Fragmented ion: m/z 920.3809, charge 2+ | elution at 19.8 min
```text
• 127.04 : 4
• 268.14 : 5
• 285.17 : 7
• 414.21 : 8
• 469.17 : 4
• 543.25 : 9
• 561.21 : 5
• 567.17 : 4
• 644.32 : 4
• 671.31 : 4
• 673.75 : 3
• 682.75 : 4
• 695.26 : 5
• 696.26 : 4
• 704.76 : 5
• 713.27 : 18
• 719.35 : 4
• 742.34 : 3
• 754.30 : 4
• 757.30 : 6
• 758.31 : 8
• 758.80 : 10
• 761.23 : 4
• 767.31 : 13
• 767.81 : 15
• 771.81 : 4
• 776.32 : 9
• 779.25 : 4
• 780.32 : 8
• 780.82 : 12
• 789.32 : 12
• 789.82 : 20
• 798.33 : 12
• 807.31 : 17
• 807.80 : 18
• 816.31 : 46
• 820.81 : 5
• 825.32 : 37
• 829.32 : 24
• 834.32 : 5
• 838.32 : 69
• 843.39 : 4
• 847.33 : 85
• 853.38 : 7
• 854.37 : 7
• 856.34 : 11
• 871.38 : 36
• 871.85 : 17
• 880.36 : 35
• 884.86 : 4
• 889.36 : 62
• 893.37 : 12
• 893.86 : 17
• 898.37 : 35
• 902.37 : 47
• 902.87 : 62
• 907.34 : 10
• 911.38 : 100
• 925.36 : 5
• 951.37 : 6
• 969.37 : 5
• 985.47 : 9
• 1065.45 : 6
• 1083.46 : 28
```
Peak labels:
- y7, 719.35
- y9, 969.37
- b2, 285.17
- b3, 414.21
- b4, 543.25
- b5, 671.31
- b6, 742.34
- b7, 871.38
- b9++, 561.21
- b12++, 704.76
- b13++, 754.30
- b14++, 789.82
- b15++, 847.33
- y6-H2O, 644.32
- y9-H2O, 951.37
- b2-NH3, 268.14
- b7-H2O, 853.38
- b7-NH3, 854.37
- b12-NH3++, 696.26
- b14-H2O++, 780.82
- b15-H2O++, 838.32
- a7, 843.39
- p-H2O++, 911.38
Sequence: QREEQAEPDGTEVADK with a calcium ion in place of two protons (+37.947 Da); the site is not settled
Estimated confidence: 0.90

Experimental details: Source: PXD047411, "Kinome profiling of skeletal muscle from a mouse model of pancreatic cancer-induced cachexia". Sampled organism(s): Mus musculus. The sample: strain: C57BL/6J; material: quadriceps muscle; extract: multiplexed kinase inhibitor bead enrichment. Digestion protease: trypsin. Mass spectrometer: Q Exactive HF. Fragmentation method: HCD.